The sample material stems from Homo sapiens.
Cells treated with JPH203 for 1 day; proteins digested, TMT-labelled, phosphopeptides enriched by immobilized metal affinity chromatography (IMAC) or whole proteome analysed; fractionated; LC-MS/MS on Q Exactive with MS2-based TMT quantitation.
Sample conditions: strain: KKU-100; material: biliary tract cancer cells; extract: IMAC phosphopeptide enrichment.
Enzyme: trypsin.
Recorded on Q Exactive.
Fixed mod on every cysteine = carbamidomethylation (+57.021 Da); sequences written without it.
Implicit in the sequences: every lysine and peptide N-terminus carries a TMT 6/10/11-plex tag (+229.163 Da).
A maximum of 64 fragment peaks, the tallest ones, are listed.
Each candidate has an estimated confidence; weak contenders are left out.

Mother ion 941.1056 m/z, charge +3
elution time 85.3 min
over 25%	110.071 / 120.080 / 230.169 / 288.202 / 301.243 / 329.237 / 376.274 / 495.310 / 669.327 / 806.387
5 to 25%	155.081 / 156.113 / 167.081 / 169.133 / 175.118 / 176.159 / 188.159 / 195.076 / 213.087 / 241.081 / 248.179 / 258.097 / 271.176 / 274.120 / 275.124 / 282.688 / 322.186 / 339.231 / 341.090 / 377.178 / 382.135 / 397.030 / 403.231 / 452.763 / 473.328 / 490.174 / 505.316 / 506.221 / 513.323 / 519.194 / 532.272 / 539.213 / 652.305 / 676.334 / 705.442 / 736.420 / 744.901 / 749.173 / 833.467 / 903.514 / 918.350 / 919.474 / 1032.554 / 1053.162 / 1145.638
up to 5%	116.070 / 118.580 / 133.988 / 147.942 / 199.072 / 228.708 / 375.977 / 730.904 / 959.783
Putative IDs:
  VPS(ph)PLT(ph)DEEGDFILIHHEDLR	near certain
Modified residues: phosphorylation on S3 and phosphorylation on T6; Elemental formula: C116[13C]4H188N29[15N]O44P2; Backbone bonds with an ion: 10 of 20; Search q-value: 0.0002; Source protein: Coiled-coil and C2 domain-containing protein 1B (CC2D1B, Q5T0F9); Protein positions: 591-611; Observed mass: 2820.295 Da; Order not shown by the fragments: P2-F12
Interpreted peaks: y1 = 175.118, y2 = 288.202, y3 = 403.231, y4 = 532.272, y5 = 669.327, y6 = 806.387, y7 = 919.474, y8 = 1032.554, y9 = 1145.638, b1 = 329.237, y2-NH3 = 271.176, y5-NH3 = 652.305, b3-H3PO4 = 495.310, b5-H3PO4 = 705.442, a1 = 301.243, internal-HH = 275.124, internal-HED = 382.135, internal-HHED = 519.194, Imm-H = 110.071, Imm-F = 120.080, intact tag = 230.169